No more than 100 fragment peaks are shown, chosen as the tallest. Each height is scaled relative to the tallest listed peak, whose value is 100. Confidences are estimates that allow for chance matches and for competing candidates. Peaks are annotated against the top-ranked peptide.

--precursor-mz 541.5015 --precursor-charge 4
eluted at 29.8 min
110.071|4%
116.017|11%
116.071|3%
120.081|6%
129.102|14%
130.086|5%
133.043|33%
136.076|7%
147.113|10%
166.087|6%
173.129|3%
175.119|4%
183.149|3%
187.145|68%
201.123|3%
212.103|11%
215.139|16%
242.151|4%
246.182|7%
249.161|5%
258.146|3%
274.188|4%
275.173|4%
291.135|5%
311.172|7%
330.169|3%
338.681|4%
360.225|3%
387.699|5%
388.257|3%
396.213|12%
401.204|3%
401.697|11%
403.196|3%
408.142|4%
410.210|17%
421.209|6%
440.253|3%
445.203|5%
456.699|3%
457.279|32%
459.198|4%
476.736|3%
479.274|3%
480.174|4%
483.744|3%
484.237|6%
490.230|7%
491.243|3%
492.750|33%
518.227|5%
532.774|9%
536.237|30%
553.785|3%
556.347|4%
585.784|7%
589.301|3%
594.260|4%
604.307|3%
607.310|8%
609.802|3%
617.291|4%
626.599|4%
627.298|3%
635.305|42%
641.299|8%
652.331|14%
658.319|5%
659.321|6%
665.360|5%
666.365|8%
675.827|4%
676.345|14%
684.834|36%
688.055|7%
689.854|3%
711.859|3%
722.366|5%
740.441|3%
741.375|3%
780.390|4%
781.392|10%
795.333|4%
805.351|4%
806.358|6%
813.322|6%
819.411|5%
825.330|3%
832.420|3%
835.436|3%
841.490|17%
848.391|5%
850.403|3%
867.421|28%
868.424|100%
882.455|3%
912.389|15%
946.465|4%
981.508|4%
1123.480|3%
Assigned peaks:
147.113 → y(1) +K
246.182 → y(2) +V
360.225 → y(3) +N
457.279 → y(4) +P
556.347 → y(5) +V
832.420 → y(7) +M(ox)E
946.465 → y(8) +N
585.784 → y(10)^2+ +SH
684.834 → y(12)^2+ +PT
421.209 → b(3) +KYE
536.237 → b(4) +D
635.305 → b(5) +V
795.333 → b(6) +C(cam)
129.102 → y(1)-18
130.086 → y(1)-17
440.253 → y(4)-17
553.785 → y(10)-64^2+
627.298 → y(11)-18^2+
675.827 → y(12)-18^2+
403.196 → b(3)-18
518.227 → b(4)-18
617.291 → b(5)-18
607.310 → a(5)
311.172 → internal VPN
408.142 → internal YED
110.071 → Imm-H
133.043 → Imm-C(cam)
136.076 → Imm-Y
Candidate: KYEDVC(cam)PTSHNM(ox)EVPNVK (almost certain, 99%)
Modifications: carbamidomethylation on C6 and oxidation on M12
Chemical formula: C91H143N25O32S2
Calculated mass: 2161.9772 Da
Mass error: -0.2 ppm
Explained intensity: 32%
Backbone bonds with an ion: 12 of 17
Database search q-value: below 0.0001
Protein match: Eukaryotic translation initiation factor 5A (TGME49_251810, A0A125YIS4)
Protein positions: 70-87
Neutral mass: 2161.977 Da
Order taken from the database: K1-E3, P7-T8, S9-H10, M12-E13

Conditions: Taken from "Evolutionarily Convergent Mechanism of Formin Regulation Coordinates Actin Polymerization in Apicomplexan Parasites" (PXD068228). Species sampled: Toxoplasma gondii ME49. Experimental condition: strain: ME49; extract: in-gel tryptic digest. Digestion of the proteins employed trypsin. The experiment used Orbitrap Eclipse as its mass spectrometer.